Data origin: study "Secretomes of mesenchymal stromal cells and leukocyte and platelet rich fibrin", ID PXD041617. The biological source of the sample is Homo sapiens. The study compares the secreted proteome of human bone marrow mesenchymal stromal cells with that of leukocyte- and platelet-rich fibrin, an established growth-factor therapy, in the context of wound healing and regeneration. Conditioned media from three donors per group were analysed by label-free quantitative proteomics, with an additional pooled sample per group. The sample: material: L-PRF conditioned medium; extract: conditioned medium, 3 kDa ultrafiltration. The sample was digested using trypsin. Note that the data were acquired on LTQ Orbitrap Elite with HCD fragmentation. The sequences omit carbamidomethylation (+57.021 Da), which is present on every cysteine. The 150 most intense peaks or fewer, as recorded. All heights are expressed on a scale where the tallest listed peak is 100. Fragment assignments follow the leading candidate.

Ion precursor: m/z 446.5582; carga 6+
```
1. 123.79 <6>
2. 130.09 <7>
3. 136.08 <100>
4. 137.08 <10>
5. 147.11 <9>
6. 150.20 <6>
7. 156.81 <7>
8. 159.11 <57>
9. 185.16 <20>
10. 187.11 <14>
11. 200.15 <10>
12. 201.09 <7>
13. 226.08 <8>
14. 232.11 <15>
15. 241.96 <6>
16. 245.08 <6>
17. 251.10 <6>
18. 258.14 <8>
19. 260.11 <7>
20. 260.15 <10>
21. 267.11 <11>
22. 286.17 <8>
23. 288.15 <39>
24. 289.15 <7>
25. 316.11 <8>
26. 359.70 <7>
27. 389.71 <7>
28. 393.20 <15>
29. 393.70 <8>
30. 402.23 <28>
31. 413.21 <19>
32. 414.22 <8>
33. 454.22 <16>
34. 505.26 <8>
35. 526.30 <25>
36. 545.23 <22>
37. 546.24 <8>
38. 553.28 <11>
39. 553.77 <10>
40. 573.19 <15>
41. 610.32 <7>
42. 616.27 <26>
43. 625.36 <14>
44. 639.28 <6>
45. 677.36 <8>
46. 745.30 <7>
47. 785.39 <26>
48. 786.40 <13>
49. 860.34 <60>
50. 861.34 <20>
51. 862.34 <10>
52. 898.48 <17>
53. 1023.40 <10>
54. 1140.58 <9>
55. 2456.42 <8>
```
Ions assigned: 147.11 -> y1 +K, 413.21 -> y3 +HE, 526.30 -> y4 +L, 625.36 -> y5 +V, 785.39 -> y6 +C, 393.20 -> y6++, 898.48 -> y7 +L, 1140.58 -> y9 +NQ, 288.15 -> b2 +RM, 545.23 -> b4 +PC, 616.27 -> b5 +A, 745.30 -> b6 +E, 860.34 -> b7 +D, 1023.40 -> b8 +Y, 130.09 -> y1-NH3, 258.14 -> y2-H2O, 505.26 -> y8-NH3++, 260.15 -> a2, 159.11 -> internal-SV-CO, 187.11 -> internal-SV, 201.09 -> internal-AE, 245.08 -> internal-ED, 267.11 -> internal-HE, 286.17 -> internal-SVV, 316.11 -> internal-AED, 573.19 -> internal-PCAED, 136.08 -> immonium Y, 137.08 -> immonium Y isotope, 289.15 -> b2 isotope, 393.70 -> y6++ isotope, 414.22 -> y3 isotope, 786.40 -> y6 isotope, 861.34 -> b7 isotope, 862.34 -> b7 2nd isotope
Best hit: RMPCAEDYLSVVLNQLCVLHEK (secure)
Modifications: only the fixed ones; Formula: C115H188N32O35S3; Theoretical neutral mass: 2673.3077 Da; Precursor error: -0.8 ppm; Protein match: Albumin (ALB, P02768); Protein positions: 469-490; Taxon: Homo sapiens; Residues whose order the peaks leave open: R1-M2, P3-C4, L9-L13, N14-Q15, H20-E21